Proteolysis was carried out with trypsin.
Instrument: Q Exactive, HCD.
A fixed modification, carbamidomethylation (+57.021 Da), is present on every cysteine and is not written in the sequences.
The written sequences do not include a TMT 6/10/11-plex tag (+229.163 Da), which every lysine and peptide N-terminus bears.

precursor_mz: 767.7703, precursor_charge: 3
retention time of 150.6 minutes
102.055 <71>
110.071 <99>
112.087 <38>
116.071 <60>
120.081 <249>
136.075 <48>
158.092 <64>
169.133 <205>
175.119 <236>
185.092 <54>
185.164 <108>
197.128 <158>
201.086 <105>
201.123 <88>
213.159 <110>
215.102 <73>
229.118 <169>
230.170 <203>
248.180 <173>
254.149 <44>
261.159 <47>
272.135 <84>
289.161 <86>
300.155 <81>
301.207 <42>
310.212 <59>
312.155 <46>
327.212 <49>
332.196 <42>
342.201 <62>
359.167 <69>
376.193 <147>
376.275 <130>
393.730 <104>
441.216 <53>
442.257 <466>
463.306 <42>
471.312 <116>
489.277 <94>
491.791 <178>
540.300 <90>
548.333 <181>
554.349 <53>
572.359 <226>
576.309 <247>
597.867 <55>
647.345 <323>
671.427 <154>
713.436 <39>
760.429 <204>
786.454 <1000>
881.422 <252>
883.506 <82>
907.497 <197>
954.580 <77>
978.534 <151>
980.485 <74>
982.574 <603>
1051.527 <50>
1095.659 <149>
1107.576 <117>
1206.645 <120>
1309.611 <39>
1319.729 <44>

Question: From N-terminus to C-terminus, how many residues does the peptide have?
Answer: Residue count: 20.

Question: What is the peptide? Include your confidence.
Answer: AGLTVDPVIVEAFLASLSNR
Est. probability: 99%
Alternatives: none

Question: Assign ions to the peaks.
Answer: 786.45 b6, 982.57 b8, 647.35 y6, 120.08 Imm-F, 576.31 y5, 175.12 y1, 572.36 b4, 169.13 int(PV-CO), 760.43 y7, 230.17 whole tag, 907.50 y8, 229.12 int(VE), 197.13 int(PV), 671.43 b5, 978.53 y9, 1095.66 b9, 376.19 y3, 1206.65 y11, 1107.58 y10, 471.31 b3, 213.16 int(VI), 185.16 int(VI-CO), 201.09 int(EA), 489.28 y4, 201.12 int(TV), 289.16 y2, 272.14 y2-NH3, 883.51 b7, 300.16 int(VEA), 954.58 a8, 215.10 int(VD), 102.06 Imm-E, 359.17 y3-NH3, 158.09 y1-NH3, 342.20 int(IVE), 310.21 int(PVI), 554.35 b4-H2O, 261.16 int(FL), 312.16 int(VDP), 1319.73 y12, 301.21 b1, 332.20 int(AFL), 112.09 Imm-R-NH3

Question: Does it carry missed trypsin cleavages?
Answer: None present.

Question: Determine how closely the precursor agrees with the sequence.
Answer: -2.3 ppm, based on a calculated m/z of 767.7720.

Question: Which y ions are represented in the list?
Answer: y1, y2, y3, y4, y5, y6, y7, y8, y9, y10, y11 and y12.